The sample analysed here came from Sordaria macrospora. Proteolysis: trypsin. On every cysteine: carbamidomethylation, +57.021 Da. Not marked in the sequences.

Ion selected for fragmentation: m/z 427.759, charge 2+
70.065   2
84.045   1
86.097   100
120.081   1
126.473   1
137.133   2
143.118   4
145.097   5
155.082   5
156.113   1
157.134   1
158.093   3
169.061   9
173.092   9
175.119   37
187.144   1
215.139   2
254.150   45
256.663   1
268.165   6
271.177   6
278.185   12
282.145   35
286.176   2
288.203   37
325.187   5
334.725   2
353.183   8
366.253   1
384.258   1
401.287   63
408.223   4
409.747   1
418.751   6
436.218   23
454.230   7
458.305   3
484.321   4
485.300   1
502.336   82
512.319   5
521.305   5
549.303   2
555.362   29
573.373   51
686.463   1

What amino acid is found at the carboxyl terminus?
The residue is arginine (R).

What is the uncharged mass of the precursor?
Using (m/z − 1.00728) × 2, the mass is 853.503 Da.

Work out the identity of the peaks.
y1 +R at 175.119, y2 +L at 288.203, y3 +L at 401.287, y4 +T at 502.336, y5 +A at 573.373, y6 +I at 686.463, b2 +(pyro)-QG at 169.061, b3 +I at 282.145, b4 +A at 353.183, b5 +T at 454.230, y1-17 at 158.093, y2-17 at 271.177, y3-17 at 384.258, y4-18 at 484.321, y5-18 at 555.362, y5-18^2 at 278.185, y6-18^2 at 334.725, b5-18 at 436.218, b6-18 at 549.303, a1 at 84.045, a3 at 254.150, a4 at 325.187, prec-18^2 at 418.751, internal-AT-28 at 145.097, internal-AT-18 at 155.082, internal-AT at 173.092, internal-TL-28 at 187.144, internal-TL at 215.139, internal-IAT-18 at 268.165, internal-IAT at 286.176, imm L/I at 86.097

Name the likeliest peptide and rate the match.
(pyro)-QGIATLLR
ID confidence: 99%
Could also be: none found